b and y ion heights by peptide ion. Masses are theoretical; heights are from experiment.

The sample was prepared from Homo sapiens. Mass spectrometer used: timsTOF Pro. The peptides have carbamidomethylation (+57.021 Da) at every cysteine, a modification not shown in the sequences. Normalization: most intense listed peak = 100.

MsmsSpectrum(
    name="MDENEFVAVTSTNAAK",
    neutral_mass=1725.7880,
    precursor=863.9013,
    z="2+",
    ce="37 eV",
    ions={376.117: (95, "b3+"), 490.160: (43, "b4+"), 591.310: (100, "y6+"), 619.203: (49, "b5+"), 692.357: (77, "y7+"), 766.271: (82, "b6+"), 791.426: (84, "y8+"), 862.463: (79, "y9+"), 936.377: (73, "b8+"), 961.531: (47, "y10+"), 1035.445: (39, "b9+"), 1108.600: (27, "y11+")}
)

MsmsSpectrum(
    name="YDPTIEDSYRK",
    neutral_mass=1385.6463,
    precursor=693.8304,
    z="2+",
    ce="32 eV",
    ions={279.098: (45, "b2+"), 303.214: (33, "y2+"), 477.198: (19, "b4+"), 553.309: (30, "y4+"), 590.282: (34, "b5+"), 668.336: (25, "y5+"), 719.325: (10, "b6+"), 797.379: (100, "y6+"), 910.463: (23, "y7+"), 1011.511: (58, "y8+"), 1108.563: (43, "y9+")}
)

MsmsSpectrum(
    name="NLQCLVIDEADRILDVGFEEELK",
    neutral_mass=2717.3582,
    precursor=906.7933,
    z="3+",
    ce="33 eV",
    ions={228.134: (33, "b2+"), 260.197: (45, "y2+"), 356.193: (76, "b3+"), 516.224: (61, "b4+"), 518.282: (100, "y4+"), 629.308: (64, "b5+"), 714.351: (82, "b12++"), 724.393: (50, "y12++"), 728.376: (57, "b6+"), 794.393: (17, "y6+"), 817.425: (75, "y14++"), 827.435: (93, "b14++"), 841.460: (18, "b7+"), 851.415: (72, "y7+"), 881.947: (84, "y15++"), 934.483: (43, "b16++"), 939.460: (6, "y16++"), 950.483: (33, "y8+"), 956.487: (25, "b8+"), 996.002: (48, "y17++"), 1036.528: (61, "b18++"), 1045.536: (50, "y18++"), 1065.510: (48, "y9+"), 1102.078: (88, "y19++"), 1182.094: (37, "y20++"), 1230.092: (45, "b21++"), 1246.123: (51, "y21++")}
)

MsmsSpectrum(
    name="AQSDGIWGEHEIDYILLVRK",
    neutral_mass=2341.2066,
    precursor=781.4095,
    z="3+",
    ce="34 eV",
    ions={287.135: (47, "b3+"), 402.162: (37, "b4+"), 402.282: (64, "y3+"), 452.803: (49, "y7++"), 515.366: (100, "y4+"), 572.267: (16, "b6+"), 628.450: (43, "y5+"), 699.909: (52, "y11++"), 719.815: (84, "b13++"), 741.535: (26, "y6+"), 758.347: (24, "b7+"), 792.941: (51, "y13++"), 801.347: (33, "b14++"), 885.981: (45, "y14++"), 904.598: (16, "y7+"), 942.523: (37, "y15++"), 971.033: (36, "y16++"), 1019.625: (11, "y8+"), 1020.507: (18, "b18++"), 1028.547: (34, "y17++"), 1072.063: (36, "y18++"), 1438.623: (10, "b13+")}
)

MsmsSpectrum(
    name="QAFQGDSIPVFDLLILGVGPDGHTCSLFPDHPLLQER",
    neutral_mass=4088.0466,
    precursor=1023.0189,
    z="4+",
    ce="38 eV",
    ions={475.230: (59, "b4+"), 552.793: (100, "y9++"), 647.278: (49, "b6+"), 734.310: (14, "b7+"), 755.441: (37, "y6+"), 847.394: (73, "b8+"), 892.500: (40, "y7+"), 1043.516: (7, "b10+"), 1060.005: (75, "y18++"), 1088.516: (46, "y19++"), 1104.580: (27, "y9+"), 1138.050: (55, "y20++"), 1166.561: (59, "y21++"), 1279.645: (51, "y23++")}
)

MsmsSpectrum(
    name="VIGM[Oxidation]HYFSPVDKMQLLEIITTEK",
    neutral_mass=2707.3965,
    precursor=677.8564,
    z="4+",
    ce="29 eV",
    ions={377.203: (54, "y3+"), 476.223: (65, "b8++"), 478.251: (47, "y4+"), 591.335: (100, "y5+"), 695.845: (61, "b12++"), 704.419: (61, "y6+"), 833.461: (73, "y7+"), 879.490: (77, "y15++"), 881.936: (79, "b15++"), 946.546: (30, "y8+"), 951.439: (70, "b8+"), 996.540: (84, "y17++"), 1059.630: (9, "y9+")}
)

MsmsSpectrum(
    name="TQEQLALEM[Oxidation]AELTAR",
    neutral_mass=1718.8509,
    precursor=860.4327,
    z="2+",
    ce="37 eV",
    ions={246.156: (57, "y2+"), 347.204: (29, "y3+"), 359.156: (18, "b3+"), 460.288: (55, "y4+"), 487.215: (23, "b4+"), 589.330: (41, "y5+"), 600.299: (45, "b5+"), 660.367: (64, "y6+"), 671.336: (57, "b6+"), 784.420: (51, "b7+"), 807.403: (33, "y7+"), 913.463: (33, "b8+"), 936.445: (100, "y8+"), 1049.530: (29, "y9+"), 1060.498: (32, "b9+"), 1120.567: (29, "y10+"), 1131.535: (46, "b10+"), 1474.709: (11, "b13+")}
)

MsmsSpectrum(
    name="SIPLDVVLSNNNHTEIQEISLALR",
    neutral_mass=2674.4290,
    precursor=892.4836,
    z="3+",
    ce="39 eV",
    ions={288.203: (77, "y2+"), 625.356: (73, "b6+"), 705.391: (71, "y12++"), 762.412: (100, "y13++"), 819.434: (54, "y14++"), 919.971: (66, "y16++"), 976.513: (44, "y17++"), 1026.048: (60, "y18++"), 1133.095: (42, "y20++"), 1171.668: (14, "y10+"), 1238.164: (56, "y22++")}
)

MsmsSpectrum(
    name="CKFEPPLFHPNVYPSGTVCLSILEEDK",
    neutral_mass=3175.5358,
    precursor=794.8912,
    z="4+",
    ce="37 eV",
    ions={391.182: (64, "y3+"), 436.201: (13, "b3+"), 473.758: (32, "y8++"), 520.225: (35, "y4+"), 553.774: (39, "y9++"), 565.244: (58, "b4+"), 627.310: (48, "b10++"), 633.309: (50, "y5+"), 662.297: (25, "b5+"), 684.332: (55, "b11++"), 725.858: (35, "y13++"), 733.866: (66, "b12++"), 746.393: (56, "y6+"), 774.385: (32, "y14++"), 815.398: (40, "b13++"), 833.425: (41, "y7+"), 872.433: (49, "b7+"), 905.451: (50, "y16++"), 907.440: (100, "b15++"), 935.951: (81, "b16++"), 946.509: (33, "y8+"), 986.475: (35, "b17++"), 1019.502: (30, "b8+"), 1036.009: (35, "b18++"), 1106.540: (69, "y9+"), 1116.024: (30, "b19++"), 1466.725: (14, "b12+")}
)

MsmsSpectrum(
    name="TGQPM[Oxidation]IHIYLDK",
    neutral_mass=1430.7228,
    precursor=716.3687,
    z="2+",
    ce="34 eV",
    ions={287.135: (96, "b3+"), 375.224: (62, "y3+"), 531.223: (56, "b5+"), 538.287: (100, "y4+"), 644.307: (32, "b6+"), 651.371: (47, "y5+"), 781.366: (51, "b7+"), 788.430: (40, "y6+"), 894.450: (54, "b8+"), 901.514: (41, "y7+"), 1048.550: (53, "y8+"), 1057.514: (47, "b9+"), 1145.602: (13, "y9+")}
)

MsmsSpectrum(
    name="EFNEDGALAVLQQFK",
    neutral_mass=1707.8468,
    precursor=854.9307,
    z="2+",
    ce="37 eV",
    ions={520.204: (84, "b4+"), 663.382: (100, "y5+"), 762.451: (43, "y6+"), 833.488: (64, "y7+"), 876.373: (8, "b8+"), 1017.609: (77, "y9+")}
)

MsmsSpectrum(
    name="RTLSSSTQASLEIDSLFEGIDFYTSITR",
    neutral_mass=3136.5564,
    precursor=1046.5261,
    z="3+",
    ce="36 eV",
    ions={476.283: (54, "y4+"), 501.748: (100, "y8++"), 577.330: (65, "y5+"), 631.323: (67, "b12++"), 740.394: (22, "y6+"), 745.378: (34, "b14++"), 887.462: (37, "y7+"), 983.492: (76, "b18++"), 1002.489: (31, "y8+"), 1003.491: (78, "y17++"), 1068.545: (74, "b20++"), 1172.595: (23, "y10+"), 1301.637: (32, "y11+")}
)